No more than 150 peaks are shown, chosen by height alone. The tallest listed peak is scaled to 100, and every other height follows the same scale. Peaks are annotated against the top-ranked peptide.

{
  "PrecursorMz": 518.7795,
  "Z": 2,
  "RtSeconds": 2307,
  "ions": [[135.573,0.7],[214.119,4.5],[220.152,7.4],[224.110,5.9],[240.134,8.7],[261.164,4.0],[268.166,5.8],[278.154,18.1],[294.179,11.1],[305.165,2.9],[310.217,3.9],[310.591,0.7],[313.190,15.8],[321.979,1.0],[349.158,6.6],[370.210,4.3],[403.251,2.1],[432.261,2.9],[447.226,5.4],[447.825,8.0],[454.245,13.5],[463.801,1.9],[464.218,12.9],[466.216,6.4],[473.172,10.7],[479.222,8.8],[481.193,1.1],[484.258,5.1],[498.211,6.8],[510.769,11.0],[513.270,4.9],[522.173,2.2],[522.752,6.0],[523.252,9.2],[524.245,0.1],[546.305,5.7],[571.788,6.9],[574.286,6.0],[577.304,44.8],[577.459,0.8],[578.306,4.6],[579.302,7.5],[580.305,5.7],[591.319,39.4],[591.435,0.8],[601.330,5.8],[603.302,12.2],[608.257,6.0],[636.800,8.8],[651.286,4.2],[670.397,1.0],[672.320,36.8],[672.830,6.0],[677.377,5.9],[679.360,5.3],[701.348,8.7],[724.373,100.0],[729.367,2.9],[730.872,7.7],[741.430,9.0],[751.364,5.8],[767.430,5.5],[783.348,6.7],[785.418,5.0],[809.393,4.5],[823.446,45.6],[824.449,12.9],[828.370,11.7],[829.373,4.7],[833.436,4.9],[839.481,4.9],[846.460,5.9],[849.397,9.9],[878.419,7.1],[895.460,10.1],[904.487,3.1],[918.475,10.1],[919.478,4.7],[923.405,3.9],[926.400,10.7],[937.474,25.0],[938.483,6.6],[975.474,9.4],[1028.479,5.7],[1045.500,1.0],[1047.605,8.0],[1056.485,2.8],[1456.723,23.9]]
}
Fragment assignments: no assignments
Possible identities: unassigned
Measured neutral mass: 1035.544 Da

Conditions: Origin (species): Flavobacterium johnsoniae. Cleavage enzyme: trypsin. Mass spectrometer used: timsTOF Pro.